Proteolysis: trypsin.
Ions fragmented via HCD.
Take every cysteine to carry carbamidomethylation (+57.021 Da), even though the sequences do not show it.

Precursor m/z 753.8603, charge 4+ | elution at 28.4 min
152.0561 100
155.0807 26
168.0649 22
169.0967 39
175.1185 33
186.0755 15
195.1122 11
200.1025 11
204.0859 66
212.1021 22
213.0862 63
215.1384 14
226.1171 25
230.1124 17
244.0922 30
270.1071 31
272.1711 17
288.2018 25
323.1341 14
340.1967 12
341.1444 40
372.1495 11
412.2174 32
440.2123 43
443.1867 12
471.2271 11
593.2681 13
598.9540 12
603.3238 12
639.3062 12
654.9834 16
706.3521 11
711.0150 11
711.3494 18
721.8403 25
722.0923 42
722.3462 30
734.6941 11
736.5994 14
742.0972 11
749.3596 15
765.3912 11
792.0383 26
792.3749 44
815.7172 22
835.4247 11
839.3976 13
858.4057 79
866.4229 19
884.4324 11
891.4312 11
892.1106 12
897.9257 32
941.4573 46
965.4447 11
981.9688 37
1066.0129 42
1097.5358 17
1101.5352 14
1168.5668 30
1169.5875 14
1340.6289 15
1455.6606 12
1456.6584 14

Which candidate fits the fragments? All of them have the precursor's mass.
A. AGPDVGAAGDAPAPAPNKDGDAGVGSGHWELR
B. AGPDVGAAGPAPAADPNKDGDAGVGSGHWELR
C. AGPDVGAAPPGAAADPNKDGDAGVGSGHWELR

Final answer: A, AGPDVGAAGDAPAPAPNKDGDAGVGSGHWELR.

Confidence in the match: confident
Annotated peaks: y1 (175.1185), y2 (288.2018), y4 (603.3238), y7 (884.4324), y8 (941.4573), y8++ (471.2271), y10 (1097.5358), y11 (1168.5668), y13 (1340.6289), y14 (1455.6606), y15++ (792.3749), y17++ (897.9257), y17+++ (598.9540), y19++ (981.9688), y19+++ (654.9834), y21++ (1066.0129), y21+++ (711.0150), y22++ (1101.5352), y22+++ (734.6941), y24+++ (792.0383), y25+++ (815.7172), y26+++ (839.3976), y27+++ (858.4057), y28+++ (891.4312), y30++++ (721.8403), b3 (226.1171), b4 (341.1444), b5 (440.2123), b8 (639.3062), y7-H2O (866.4229), b4-H2O (323.1341), a5 (412.2174), parent-H2O++++ (749.3596), internal GP (155.0807), internal AP (169.0967), internal GAA (200.1025), internal PN (212.1021), internal PD (213.0862), internal AGD (244.0922), internal GPD (270.1071), internal PNK (340.1967), y21+++ isotope (711.3494), y30++++ isotope (722.0923), y30++++ 2nd isotope (722.3462), y14 isotope (1456.6584)